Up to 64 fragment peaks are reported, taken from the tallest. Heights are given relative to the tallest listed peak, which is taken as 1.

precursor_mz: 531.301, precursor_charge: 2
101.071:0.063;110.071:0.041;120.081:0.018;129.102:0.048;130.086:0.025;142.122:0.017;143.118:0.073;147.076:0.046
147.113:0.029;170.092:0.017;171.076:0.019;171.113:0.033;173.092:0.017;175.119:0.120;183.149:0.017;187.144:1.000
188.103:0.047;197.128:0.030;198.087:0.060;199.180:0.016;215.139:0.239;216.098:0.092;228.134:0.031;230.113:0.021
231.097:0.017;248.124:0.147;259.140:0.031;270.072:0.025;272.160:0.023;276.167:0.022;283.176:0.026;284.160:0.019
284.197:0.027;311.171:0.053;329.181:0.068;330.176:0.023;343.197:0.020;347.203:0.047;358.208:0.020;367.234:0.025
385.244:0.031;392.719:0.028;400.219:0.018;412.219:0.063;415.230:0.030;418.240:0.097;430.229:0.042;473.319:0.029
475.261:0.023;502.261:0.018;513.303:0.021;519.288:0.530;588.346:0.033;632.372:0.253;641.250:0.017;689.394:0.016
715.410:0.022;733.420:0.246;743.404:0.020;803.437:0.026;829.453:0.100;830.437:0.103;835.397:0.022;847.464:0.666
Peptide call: TLNTITAATR, 99%
Modified residues: none
Formula: C44H80N14O16
Calculated mass: 1060.5877 Da
Intensity explained: 78%
Protein: Electron transfer flavoprotein subunit alpha, mitochondrial (ETFA, P13804)
Protein positions: 37-46
Stretches of unproven order: T1-L2
Assignments: {"173.092": "TA internal", "175.119": "y_1", "187.144": "a_2", "188.103": "NT-CO internal", "197.128": "b_2-H2O", "198.087": "NT-H2O internal", "215.139": "b_2", "216.098": "NT internal", "228.134": "LN internal", "259.140": "y_2-NH3", "276.167": "y_2", "311.171": "b_3-H2O", "329.181": "b_3", "330.176": "y_3-NH3", "347.203": "y_3", "358.208": "y_7-H2O++", "412.219": "b_4-H2O", "415.230": "y_8-H2O++", "418.240": "y_4", "430.229": "b_4", "502.261": "y_5-NH3", "519.288": "y_5", "632.372": "y_6", "733.420": "y_7", "829.453": "y_8-H2O", "830.437": "y_8-NH3", "847.464": "y_8"}

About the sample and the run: Sample source (organism): Homo sapiens. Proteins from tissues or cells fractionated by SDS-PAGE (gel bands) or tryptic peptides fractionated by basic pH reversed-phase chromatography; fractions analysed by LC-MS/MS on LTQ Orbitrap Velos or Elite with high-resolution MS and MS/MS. Sample conditions: clinical group: histologically normal; time: adult; material: heart; extract: SDS-PAGE gel protein fractionation; method: gel fractionation, LTQ Orbitrap Velos; fraction: 16. Fragmentation by HCD.